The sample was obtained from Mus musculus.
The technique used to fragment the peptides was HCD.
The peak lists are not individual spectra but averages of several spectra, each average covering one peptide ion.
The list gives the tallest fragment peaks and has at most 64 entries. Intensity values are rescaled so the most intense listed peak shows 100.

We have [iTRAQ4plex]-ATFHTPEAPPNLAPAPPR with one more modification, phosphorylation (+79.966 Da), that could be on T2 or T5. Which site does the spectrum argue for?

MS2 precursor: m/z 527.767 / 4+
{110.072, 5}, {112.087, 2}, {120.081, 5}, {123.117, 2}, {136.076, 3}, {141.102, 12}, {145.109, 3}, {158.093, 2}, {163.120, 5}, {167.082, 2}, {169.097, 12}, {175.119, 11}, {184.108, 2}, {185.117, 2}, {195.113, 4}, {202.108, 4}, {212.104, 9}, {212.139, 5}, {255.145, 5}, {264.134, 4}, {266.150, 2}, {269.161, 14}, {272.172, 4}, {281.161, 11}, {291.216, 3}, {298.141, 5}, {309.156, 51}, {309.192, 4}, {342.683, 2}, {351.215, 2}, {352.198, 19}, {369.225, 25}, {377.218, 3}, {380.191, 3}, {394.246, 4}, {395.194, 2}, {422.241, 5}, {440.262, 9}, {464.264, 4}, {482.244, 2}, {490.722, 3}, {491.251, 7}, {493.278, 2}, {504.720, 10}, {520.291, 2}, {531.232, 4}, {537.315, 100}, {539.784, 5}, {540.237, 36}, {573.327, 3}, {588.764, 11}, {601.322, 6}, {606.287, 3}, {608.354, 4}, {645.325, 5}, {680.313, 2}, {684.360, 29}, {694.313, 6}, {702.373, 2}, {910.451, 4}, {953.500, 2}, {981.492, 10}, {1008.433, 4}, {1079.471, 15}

Modification at T5 explains b3 at 464.264 and b4 at 601.322; modification at T2 does not. T5 is the modified position, so the peptide reads [iTRAQ4plex]-ATFHT[Phospho]PEAPPNLAPAPPR.

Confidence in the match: high, 99%
Labelled peaks:
- imm(H), 110.072
- imm(R-17), 112.087
- imm(F), 120.081
- internal AP-28, 141.102
- whole tag, 145.109
- y1-17, 158.093
- internal AP, 169.097
- y1, 175.119
- internal PN-28, 184.108
- y3^2+, 185.117
- internal PP, 195.113
- internal PN, 212.104
- y2-17, 255.145
- internal APP, 266.150
- y5^2+, 269.161
- y2, 272.172
- internal PEA, 298.141
- internal PPN, 309.156
- b5-98^2+, 342.683
- y3-18, 351.215
- y3-17, 352.198
- y3, 369.225
- internal APPN, 380.191
- internal PEAP, 395.194
- internal PPNL, 422.241
- y4, 440.262
- b3, 464.264
- b8-98^2+, 491.251
- internal PPNLA, 493.278
- b7^2+, 504.720
- y5-17, 520.291
- b8-18^2+, 531.232
- y5, 537.315
- b8^2+, 540.237
- a4, 573.327
- b9^2+, 588.764
- b4, 601.322
- internal PEAPPN, 606.287
- y6, 608.354
- b11-98^2+, 645.325
- b5-98, 684.360
- b11^2+, 694.313
- b7-98, 910.451
- b8-98, 981.492
- b7, 1008.433
- b8, 1079.471